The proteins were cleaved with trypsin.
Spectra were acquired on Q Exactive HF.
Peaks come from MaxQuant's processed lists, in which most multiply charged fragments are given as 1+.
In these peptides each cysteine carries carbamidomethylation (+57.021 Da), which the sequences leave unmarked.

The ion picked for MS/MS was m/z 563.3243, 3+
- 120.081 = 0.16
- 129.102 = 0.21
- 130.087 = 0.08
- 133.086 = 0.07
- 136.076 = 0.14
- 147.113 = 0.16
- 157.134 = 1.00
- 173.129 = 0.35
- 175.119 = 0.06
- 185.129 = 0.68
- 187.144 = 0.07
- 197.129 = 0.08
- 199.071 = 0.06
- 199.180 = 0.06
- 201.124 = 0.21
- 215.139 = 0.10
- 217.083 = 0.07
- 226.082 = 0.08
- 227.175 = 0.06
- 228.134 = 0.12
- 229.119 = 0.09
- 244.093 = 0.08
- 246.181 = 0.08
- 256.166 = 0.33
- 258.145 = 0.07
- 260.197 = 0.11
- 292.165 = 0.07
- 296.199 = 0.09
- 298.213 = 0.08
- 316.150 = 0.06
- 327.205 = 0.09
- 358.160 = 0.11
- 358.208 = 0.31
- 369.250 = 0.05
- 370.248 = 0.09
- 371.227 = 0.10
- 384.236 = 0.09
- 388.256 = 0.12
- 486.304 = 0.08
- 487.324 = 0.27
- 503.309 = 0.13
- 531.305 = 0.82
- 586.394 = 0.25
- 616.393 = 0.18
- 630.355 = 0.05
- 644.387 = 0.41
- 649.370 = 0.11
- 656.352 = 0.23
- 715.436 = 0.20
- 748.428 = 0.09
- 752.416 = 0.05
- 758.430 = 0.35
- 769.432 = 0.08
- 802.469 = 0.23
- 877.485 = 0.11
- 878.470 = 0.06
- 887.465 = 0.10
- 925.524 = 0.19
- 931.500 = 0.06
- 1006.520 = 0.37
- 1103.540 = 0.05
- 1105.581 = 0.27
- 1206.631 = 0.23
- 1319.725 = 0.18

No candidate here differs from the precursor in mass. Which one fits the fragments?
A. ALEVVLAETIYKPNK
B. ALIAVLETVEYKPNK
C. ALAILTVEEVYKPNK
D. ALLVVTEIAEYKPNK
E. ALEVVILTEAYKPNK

C: ALAILTVEEVYKPNK. Matches (b and y ions) = 6 for A, 10 for B, 14 for C, 7 for D and 6 for E.

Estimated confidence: near certain
Marked peaks: y1 at 147.113, y3 at 358.208, y4 at 486.304, y5 at 649.370, y6 at 748.428, y7 at 877.485, y8 at 1006.520, y9 at 1105.581, y10 at 1206.631, y11 at 1319.725, y13²⁺ at 752.416, b2 at 185.129, b3 at 256.166, b4 at 369.250, y1-H2O at 129.102, y1-NH3 at 130.087, a2 at 157.134, int. LAI at 298.213, int. VEE at 358.160, imm(Y) at 136.076